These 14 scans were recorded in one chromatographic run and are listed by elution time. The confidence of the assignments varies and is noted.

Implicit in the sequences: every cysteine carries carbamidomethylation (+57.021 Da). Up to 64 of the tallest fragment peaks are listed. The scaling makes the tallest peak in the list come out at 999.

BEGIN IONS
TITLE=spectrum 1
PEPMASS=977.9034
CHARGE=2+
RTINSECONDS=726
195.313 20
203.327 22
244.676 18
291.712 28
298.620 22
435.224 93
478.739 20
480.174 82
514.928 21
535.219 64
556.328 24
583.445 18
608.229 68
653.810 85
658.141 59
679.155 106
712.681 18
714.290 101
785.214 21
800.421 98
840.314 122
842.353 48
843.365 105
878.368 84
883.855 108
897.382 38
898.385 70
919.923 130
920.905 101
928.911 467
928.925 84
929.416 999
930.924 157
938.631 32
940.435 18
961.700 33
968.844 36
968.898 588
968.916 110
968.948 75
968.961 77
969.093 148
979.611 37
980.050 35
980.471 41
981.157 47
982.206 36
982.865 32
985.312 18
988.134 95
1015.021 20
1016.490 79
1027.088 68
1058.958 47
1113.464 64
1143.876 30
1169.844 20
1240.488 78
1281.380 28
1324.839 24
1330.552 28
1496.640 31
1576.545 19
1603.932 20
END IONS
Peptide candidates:
1. EAEEGPTGASESQDS[Phospho]PRK	about even, 55%
2. EAEEGPTGASES[Phospho]QDSPRK	less likely, 5%
3. another sequence or form	about even, 40%
The doubt is over which residue is modified.
Annotated peaks (first sequence): 714.29 = b7, 842.35 = b9, 897.38 = y7, 928.91 = p-H3PO4^2, 929.42 = p-H3PO4^2 13C, 968.90 = p-H2O^2, 1113.46 = y9, 1496.64 = y14

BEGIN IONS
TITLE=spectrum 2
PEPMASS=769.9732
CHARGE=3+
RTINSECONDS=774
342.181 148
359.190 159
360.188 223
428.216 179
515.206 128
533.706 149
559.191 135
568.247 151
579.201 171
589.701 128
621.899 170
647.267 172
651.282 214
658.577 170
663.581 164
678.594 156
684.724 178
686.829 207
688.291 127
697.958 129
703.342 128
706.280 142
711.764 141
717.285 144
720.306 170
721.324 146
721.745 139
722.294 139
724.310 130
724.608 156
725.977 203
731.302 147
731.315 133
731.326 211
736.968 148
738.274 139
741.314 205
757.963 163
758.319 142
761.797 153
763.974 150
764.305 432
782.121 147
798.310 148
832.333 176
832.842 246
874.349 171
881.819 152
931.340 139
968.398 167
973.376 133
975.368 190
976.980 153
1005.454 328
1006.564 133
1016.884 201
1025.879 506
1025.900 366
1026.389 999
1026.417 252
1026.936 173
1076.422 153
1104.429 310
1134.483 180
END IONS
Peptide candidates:
1. TGVTSTSDS[Phospho]EEEGDDQEGEKK	more likely than not, 65%
2. TGVTSTS[Phospho]DSEEEGDDQEGEKK	less likely, 20%
3. another sequence or form	less likely, 15%
The doubt is over which residue is modified.
Protein: PC4 and SFRS1-interacting protein (PSIP1, O75475)
Annotated peaks (first sequence): 359.19 = b4, 428.22 = b5-H2O, 731.30 = y13-H3PO4^2, 731.33 = b8-H2O, 763.97 = p-H2O^3, 832.33 = y15-H3PO4^2, 832.84 = y15-H3PO4^2 13C, 975.37 = y17^2, 1005.45 = y9, 1016.88 = y18-H2O^2, 1025.88 = y18^2, 1026.39 = y18^2 13C, 1026.42 = y19-H3PO4^2, 1076.42 = b11-H3PO4, 1134.48 = y10

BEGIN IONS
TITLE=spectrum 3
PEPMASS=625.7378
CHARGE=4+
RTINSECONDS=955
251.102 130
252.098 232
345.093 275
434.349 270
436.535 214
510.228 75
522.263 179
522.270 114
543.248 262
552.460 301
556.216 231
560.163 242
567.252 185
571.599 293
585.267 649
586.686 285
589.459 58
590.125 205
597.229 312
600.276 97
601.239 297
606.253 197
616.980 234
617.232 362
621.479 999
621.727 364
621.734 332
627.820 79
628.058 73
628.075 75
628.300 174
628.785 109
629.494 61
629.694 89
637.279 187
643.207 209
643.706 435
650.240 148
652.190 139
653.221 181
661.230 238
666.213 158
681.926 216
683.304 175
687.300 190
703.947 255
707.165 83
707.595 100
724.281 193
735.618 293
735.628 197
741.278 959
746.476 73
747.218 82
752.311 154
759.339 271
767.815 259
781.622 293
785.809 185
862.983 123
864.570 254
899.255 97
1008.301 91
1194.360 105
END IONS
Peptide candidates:
1. DY[Phospho]TY[Phospho]RDYGHSSSRDDYPSR	less likely, 25%
2. DYTY[Phospho]RDY[Phospho]GHSSSRDDYPSR	less likely, 20%
3. DY[Phospho]TYRDY[Phospho]GHSSSRDDYPSR	less likely, 15%
4. another sequence or form	about even, 40%
The doubt is over which residue is modified.
Annotated peaks (first sequence): 522.27 = y4, 560.16 = b7-H2O^2, 585.27 = y10^2, 601.24 = p-H3PO4^4, 621.48 = p-NH3^4, 621.73 = p-NH3^4 13C, 621.73 = p-NH3^4 13C, 666.21 = b9^2, 1194.36 = b8

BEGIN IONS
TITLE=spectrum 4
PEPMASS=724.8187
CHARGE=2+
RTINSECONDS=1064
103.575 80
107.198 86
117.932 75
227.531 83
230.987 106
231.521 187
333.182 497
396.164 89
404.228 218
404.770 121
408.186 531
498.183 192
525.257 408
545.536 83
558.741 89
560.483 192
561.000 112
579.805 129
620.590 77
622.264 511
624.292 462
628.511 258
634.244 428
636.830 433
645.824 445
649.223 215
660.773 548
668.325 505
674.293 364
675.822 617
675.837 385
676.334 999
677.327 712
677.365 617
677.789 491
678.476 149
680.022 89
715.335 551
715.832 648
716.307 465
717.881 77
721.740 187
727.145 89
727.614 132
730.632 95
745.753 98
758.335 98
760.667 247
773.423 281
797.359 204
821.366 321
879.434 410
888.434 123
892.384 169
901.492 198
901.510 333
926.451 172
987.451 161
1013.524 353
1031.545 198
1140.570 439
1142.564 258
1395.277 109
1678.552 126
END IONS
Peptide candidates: not identified

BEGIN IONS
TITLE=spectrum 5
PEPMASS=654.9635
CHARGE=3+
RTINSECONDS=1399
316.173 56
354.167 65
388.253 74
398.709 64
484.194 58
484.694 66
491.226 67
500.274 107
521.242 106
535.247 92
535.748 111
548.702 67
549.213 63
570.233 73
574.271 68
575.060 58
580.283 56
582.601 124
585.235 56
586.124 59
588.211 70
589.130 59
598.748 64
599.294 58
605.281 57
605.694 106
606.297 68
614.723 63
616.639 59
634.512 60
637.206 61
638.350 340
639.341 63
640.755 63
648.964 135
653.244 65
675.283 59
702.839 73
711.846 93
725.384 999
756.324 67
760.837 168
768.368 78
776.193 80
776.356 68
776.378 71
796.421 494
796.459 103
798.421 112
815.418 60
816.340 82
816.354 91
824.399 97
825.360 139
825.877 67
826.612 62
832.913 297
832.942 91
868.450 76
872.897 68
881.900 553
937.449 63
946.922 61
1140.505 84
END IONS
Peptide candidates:
1. AEIEEKGS[Phospho]DGAASSYQLK	highly likely, 90%
Formula: C79H128N21O35P | Calculated mass: 1961.8619 Da | Protein: Dynactin subunit 1 (DCTN1, Q14203) | Stretches of unproven order: A1-E2, E5-A11, S14-Y15, Q16-K18
Annotated peaks: 388.25 = y3, 398.71 = y7^2, 500.27 = internal IEEK, 535.25 = b11-H3PO4^2, 535.75 = b11-H3PO4^2 13C, 638.35 = y5, 648.96 = p-H2O^3, 711.85 = y14-H3PO4^2, 725.38 = y6, 760.84 = y14^2, 776.38 = y15-H3PO4^2, 796.42 = y7, 816.35 = y15-H2O^2, 825.36 = y15^2, 832.91 = y16-H3PO4^2, 872.90 = y16-H2O^2, 881.90 = y16^2, 1140.51 = b12-H3PO4

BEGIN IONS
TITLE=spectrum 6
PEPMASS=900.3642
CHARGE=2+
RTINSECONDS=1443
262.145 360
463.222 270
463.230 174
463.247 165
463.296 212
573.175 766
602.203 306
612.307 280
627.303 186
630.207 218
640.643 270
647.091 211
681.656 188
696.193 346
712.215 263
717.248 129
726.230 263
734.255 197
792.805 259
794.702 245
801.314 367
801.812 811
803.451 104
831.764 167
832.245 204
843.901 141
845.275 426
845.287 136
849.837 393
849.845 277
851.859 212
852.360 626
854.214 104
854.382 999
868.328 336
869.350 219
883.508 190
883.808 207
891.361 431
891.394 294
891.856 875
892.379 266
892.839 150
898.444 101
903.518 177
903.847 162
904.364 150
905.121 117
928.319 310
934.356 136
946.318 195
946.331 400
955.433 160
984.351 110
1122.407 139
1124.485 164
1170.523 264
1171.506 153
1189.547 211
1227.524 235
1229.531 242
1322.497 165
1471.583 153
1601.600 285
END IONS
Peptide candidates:
1. TPMY[Phospho]GSQTPMYGSGSR	highly likely, 90%
Formula: C72H111N20O28PS2 | Calculated mass: 1798.7056 Da | Protein: Transcription elongation factor SPT5 (SUPT5H, O00267) | Stretches of unproven order: M3-Y4, S6-Q7, P9-Y11, G12-R16
Annotated peaks: 463.22 = y5, 573.18 = b4, 602.20 = a5, 630.21 = b5, 792.81 = y14-NH3^2, 801.31 = y14^2, 845.29 = b7, 849.84 = y15^2, 854.38 = y8, 891.36 = p-H2O^2, 891.86 = p-NH3^2, 928.32 = b8-H2O, 946.33 = b8, 955.43 = y9, 1170.52 = y11, 1227.52 = y12, 1601.60 = y14

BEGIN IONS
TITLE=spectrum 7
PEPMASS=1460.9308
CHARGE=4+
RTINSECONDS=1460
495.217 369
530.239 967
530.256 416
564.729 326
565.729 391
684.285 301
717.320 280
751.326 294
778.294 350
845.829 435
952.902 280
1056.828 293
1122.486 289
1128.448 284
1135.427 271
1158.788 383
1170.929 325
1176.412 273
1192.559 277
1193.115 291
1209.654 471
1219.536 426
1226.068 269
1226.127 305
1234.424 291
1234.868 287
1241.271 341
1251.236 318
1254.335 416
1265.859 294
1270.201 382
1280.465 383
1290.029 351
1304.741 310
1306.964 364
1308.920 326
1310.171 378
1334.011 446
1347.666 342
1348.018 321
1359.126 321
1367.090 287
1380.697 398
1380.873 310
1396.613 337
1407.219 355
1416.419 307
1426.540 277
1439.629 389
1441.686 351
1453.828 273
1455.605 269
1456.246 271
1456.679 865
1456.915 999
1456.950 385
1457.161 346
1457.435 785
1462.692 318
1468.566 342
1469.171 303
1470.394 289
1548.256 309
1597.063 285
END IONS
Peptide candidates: no peptide assigned

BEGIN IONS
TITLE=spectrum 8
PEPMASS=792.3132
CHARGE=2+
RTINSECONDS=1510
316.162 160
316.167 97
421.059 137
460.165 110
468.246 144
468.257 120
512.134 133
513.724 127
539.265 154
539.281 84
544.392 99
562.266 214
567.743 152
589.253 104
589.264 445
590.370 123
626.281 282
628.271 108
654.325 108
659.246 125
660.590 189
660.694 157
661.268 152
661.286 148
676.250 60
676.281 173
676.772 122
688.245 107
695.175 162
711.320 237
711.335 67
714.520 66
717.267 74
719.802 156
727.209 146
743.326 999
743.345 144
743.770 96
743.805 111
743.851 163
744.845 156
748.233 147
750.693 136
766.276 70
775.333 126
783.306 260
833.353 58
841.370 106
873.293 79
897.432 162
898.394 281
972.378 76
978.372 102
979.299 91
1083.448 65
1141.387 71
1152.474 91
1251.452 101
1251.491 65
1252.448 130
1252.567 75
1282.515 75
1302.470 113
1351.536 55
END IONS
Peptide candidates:
1. FSVS[Phospho]GEGEGDATYGK	highly likely, 85%
2. FS[Phospho]VSGEGEGDATYGK	less likely, 15%
The doubt is over which residue is modified.
Formula: C64H95N16O29P | Calculated mass: 1582.6188 Da | Protein: Green fluorescent protein (GFP, P42212) | Stretches of unproven order: F1-S4, E6-E8, G9-D10, T12-K15
Annotated peaks (first sequence): 316.17 = b3-H2O, 468.25 = y4, 513.72 = y10^2, 539.28 = y5, 589.26 = b6-H3PO4, 626.28 = y13-H3PO4^2, 711.34 = y7, 743.33 = p-H3PO4^2, 775.33 = b8-H3PO4, 783.31 = p-H2O^2, 873.29 = b8, 1083.45 = y11, 1152.47 = y12-H3PO4, 1282.52 = b13-H3PO4

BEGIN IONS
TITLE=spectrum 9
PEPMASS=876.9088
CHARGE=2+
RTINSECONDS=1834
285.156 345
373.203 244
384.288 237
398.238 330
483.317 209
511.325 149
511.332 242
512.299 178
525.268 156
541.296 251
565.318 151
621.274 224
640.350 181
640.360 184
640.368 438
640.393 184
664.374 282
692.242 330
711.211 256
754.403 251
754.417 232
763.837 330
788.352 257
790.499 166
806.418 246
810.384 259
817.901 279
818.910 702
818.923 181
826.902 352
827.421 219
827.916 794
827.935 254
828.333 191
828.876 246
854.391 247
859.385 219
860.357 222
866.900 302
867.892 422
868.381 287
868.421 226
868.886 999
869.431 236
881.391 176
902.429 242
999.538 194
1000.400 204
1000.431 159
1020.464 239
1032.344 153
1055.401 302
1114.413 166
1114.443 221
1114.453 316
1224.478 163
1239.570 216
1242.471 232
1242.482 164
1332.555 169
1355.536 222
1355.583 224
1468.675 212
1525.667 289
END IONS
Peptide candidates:
1. VQGLLENGDSVTS[Phospho]PEK	more likely than not, 70%
2. VQGLLENGDS[Phospho]VTSPEK	less likely, 15%
3. VQGLLENGDSVT[Phospho]SPEK	less likely, 5%
The doubt is over which residue is modified.
Protein: Lysine-specific demethylase 5C (KDM5C, P41229)
Annotated peaks (first sequence): 285.16 = b3, 373.20 = y3, 398.24 = b4, 511.33 = b5, 640.37 = b6, 754.40 = b7, 827.92 = p-H3PO4^2, 867.89 = p-H2O^2, 868.38 = p-NH3^2, 1224.48 = y11-H2O, 1242.48 = y11, 1355.58 = y12, 1468.68 = y13, 1525.67 = y14

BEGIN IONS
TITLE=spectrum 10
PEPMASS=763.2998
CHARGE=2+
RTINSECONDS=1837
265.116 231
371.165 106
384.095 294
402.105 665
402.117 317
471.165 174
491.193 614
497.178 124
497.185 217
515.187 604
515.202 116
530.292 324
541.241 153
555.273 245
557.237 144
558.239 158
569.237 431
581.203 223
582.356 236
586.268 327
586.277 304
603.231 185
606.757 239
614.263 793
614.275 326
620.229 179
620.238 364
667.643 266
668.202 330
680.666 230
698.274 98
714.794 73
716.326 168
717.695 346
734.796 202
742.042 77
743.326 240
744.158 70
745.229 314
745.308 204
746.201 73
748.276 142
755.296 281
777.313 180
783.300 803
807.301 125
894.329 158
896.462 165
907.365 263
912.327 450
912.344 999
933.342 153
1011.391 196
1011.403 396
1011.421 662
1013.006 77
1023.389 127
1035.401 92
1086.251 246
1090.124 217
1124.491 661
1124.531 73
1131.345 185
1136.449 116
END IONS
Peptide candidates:
1. GY[Phospho]TLVEYETY[Phospho]K	almost certain, 99%
Formula: C64H94N12O27P2 | Calculated mass: 1524.5827 Da | Protein: RNA-binding protein 8A (RBM8A, Q9Y5S9) | Stretches of unproven order: Y2-T3, Y10-K11
Annotated peaks: 384.10 = b3-H2O, 402.11 = b3, 491.19 = y3, 497.18 = b4-H2O, 515.19 = b4, 557.24 = internal Y[Phospho]TLV, 614.26 = b5, 620.23 = y4, 734.80 = y10^2, 783.30 = y5, 894.33 = y6-H2O, 912.34 = y6, 1011.40 = y7, 1035.40 = b8, 1124.49 = y8, 1136.45 = b9

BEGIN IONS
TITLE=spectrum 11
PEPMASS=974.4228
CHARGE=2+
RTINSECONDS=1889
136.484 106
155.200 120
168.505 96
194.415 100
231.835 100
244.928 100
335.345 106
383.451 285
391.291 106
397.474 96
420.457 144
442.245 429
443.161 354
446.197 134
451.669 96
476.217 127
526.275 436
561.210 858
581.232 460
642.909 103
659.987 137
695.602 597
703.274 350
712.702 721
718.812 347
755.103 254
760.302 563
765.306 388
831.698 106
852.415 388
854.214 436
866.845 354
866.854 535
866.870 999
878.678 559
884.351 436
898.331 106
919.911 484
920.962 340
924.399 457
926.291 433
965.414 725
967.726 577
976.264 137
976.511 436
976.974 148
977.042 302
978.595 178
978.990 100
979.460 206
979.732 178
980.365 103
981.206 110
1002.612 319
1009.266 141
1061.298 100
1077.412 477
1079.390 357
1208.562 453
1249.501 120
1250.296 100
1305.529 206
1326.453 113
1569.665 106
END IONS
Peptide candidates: unassigned

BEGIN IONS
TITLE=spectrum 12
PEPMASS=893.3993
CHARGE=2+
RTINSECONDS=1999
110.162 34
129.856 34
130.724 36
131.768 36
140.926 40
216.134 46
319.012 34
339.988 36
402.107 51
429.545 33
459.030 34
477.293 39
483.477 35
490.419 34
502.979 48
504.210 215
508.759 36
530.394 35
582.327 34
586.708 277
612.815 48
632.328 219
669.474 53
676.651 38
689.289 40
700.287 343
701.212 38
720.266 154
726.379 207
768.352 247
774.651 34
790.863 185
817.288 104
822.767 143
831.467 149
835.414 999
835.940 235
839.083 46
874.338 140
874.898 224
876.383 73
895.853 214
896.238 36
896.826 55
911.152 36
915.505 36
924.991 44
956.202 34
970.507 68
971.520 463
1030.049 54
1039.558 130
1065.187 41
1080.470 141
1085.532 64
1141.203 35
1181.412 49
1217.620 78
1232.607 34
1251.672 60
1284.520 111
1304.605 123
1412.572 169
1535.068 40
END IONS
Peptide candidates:
1. SYVSS[Phospho]PDPQLEENLK	about even, 50%
2. SYVS[Phospho]SPDPQLEENLK	less likely, 30%
3. another sequence or form	less likely, 20%
The doubt is over which residue is modified.
Protein: Probable ribonuclease ZC3H12C (ZC3H12C, Q9C0D7)
Annotated peaks (first sequence): 632.33 = y5, 768.35 = y13^2, 970.51 = y8, 1085.53 = y9, 1412.57 = b12

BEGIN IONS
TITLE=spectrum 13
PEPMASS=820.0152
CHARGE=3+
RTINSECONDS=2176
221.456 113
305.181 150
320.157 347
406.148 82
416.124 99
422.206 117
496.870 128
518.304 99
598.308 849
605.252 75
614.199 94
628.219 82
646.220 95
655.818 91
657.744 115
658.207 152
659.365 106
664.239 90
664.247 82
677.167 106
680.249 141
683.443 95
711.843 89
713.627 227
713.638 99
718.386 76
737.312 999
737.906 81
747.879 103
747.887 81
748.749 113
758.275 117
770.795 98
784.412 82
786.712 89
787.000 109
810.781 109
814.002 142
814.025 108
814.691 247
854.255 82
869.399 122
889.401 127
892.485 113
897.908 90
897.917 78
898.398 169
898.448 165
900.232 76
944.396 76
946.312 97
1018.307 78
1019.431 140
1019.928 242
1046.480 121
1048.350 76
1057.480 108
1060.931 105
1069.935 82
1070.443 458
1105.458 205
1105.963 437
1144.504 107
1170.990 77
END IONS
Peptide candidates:
1. TFATY[Phospho]GY[Phospho]ALDPSLDNHQVSAK	almost certain, 99%
Formula: C103H154N26O40P2 | Calculated mass: 2457.0291 Da | Protein: Pre-mRNA-processing factor 17 (CDC40, O60508) | Stretches of unproven order: T1-F2, A8-L9, P11-L13, D14-V18, S19-K21
Annotated peaks: 305.18 = y3, 320.16 = b3, 416.12 = internal ATY[Phospho], 598.31 = y11^2, 646.22 = b5-H2O, 655.82 = y12^2, 664.24 = b5, 737.31 = y19^3, 747.88 = y14^2, 814.00 = p-H2O^3, 869.40 = y15^2, 889.40 = y16-NH3^2, 897.91 = y16^2, 898.45 = y8, 1019.43 = y17^2, 1019.93 = y17^2 13C, 1060.93 = y18-H2O^2, 1069.94 = y18^2, 1105.46 = y19^2, 1105.96 = y19^2 13C

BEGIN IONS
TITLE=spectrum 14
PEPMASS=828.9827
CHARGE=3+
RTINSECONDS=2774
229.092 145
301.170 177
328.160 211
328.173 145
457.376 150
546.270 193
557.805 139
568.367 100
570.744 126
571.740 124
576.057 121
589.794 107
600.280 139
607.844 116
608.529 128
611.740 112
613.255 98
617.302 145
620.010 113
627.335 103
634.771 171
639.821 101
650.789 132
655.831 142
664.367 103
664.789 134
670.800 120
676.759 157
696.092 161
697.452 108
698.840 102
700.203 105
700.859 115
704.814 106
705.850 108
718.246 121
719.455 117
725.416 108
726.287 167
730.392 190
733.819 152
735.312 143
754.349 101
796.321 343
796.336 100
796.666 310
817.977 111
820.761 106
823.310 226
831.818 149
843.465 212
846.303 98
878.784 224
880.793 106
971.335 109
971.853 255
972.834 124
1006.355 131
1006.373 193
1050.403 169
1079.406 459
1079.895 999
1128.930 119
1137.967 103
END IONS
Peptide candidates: not identified

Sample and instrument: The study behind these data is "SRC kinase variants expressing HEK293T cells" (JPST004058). The sample derives from Homo sapiens. Lysate digested with EasyPep Mini kit; phosphopeptides enriched with High-Select TiO2 kit; LC-MS/MS. Conditions of this sample: strain: HEK293T; material: cell lysate; extract: TiO2 phosphopeptide enrichment. Digestion enzyme: trypsin.